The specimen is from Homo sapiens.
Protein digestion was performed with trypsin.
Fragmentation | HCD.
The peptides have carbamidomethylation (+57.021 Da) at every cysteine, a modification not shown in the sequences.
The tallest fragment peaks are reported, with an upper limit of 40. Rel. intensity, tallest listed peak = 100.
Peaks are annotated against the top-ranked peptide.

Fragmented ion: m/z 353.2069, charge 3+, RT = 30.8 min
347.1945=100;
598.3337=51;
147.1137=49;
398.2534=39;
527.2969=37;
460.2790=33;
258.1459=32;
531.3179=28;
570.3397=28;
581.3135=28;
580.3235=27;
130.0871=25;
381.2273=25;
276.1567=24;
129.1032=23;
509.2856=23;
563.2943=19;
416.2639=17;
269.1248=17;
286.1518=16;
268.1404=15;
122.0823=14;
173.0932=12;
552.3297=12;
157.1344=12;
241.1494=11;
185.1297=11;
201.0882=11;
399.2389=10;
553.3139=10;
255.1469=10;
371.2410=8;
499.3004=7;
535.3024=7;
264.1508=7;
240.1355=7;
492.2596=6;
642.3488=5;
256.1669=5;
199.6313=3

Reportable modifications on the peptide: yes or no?
Modifications to report: none.

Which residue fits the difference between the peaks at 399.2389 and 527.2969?
The residue matching the gap of 128.0580 is glutamine (Q), residue mass 128.0586.

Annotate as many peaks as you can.
347.1945,y3
598.3337,b5
147.1137,y1
398.2534,RLQ internal
527.2969,b4
460.2790,y4
258.1459,y2-H2O
531.3179,y5
570.3397,a5
581.3135,b5-NH3
580.3235,b5-H2O
130.0871,y1-NH3
381.2273,b3-H2O
276.1567,y2
129.1032,y1-H2O
509.2856,b4-H2O
269.1248,b2-NH3
286.1518,b2
268.1404,b2-H2O
173.0932,AE-CO internal
157.1344,AI-CO internal
185.1297,AI internal
201.0882,AE internal
399.2389,b3
255.1469,b4-H2O++
371.2410,a3
499.3004,a4
264.1508,b4++
642.3488,y6-NH3
256.1669,AIA internal

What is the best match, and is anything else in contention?
ERLQAIAEK
Chance of being right: 99%

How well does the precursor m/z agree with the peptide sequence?
Computed m/z 353.2049, giving +5.8 ppm error.

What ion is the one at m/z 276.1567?
mz=276.1567; ion=y2; description=the last 2 residues (EK), charge 1+